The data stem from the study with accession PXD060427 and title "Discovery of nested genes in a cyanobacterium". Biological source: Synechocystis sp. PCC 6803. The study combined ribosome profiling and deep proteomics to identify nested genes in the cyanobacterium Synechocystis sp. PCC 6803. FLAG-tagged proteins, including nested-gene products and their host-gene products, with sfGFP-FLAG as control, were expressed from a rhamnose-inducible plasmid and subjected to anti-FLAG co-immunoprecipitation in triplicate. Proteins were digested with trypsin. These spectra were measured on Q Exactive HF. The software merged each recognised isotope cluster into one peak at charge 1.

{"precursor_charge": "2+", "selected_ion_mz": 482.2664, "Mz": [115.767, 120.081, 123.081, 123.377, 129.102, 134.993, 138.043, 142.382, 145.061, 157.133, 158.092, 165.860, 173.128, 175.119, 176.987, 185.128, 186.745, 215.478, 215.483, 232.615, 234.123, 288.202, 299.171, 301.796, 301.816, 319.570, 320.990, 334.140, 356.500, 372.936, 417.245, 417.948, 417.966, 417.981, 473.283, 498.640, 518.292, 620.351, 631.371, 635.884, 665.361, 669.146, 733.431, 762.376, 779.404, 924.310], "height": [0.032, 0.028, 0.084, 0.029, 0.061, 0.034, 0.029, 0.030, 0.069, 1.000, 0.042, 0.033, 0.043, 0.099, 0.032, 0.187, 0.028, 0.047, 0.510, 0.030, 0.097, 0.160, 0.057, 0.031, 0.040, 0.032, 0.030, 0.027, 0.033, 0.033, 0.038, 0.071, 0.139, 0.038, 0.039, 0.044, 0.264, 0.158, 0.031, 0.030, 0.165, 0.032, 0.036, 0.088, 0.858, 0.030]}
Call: AINFTELR
Conf.: 99%
Close rivals: none
PTMs: none; Molecular formula: C43H70N12O13; Explained intensity: 59%; Bond coverage: 6 of 7; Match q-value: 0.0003; From protein: Biotin carboxyl carrier protein of acetyl-CoA carboxylase (accB, Q55120); Position in protein: 2-9
Peaks accounted for:
m/z 120.08: immonium F
m/z 157.13: a2
m/z 158.09: y1-NH3
m/z 175.12: y1
m/z 185.13: b2
m/z 288.20: y2
m/z 299.17: b3
m/z 417.25: y3
m/z 518.29: y4
m/z 665.36: y5
m/z 762.38: y6-NH3
m/z 779.40: y6